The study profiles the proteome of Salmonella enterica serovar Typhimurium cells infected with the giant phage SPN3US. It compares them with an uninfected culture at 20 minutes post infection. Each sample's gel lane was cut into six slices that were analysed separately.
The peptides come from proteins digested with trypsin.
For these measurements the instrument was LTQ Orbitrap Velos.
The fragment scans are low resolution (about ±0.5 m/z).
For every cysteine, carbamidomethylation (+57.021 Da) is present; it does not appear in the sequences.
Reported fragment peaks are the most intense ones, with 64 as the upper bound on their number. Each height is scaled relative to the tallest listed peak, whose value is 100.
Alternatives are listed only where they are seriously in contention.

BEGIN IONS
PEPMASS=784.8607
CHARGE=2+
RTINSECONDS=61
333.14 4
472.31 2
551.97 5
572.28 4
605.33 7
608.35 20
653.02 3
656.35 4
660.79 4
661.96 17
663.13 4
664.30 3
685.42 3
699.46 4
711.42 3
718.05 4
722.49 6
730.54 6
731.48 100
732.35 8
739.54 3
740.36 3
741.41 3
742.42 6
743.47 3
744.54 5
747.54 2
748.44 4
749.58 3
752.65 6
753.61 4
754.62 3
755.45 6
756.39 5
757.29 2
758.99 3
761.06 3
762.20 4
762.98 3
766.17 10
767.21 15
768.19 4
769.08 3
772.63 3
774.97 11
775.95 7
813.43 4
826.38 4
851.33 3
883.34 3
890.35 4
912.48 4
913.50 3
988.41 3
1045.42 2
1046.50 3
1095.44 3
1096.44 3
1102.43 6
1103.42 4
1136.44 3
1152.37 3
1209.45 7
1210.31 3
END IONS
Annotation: nothing assigned
Proposed peptide: none found
Precursor neutral mass: 1567.707 Da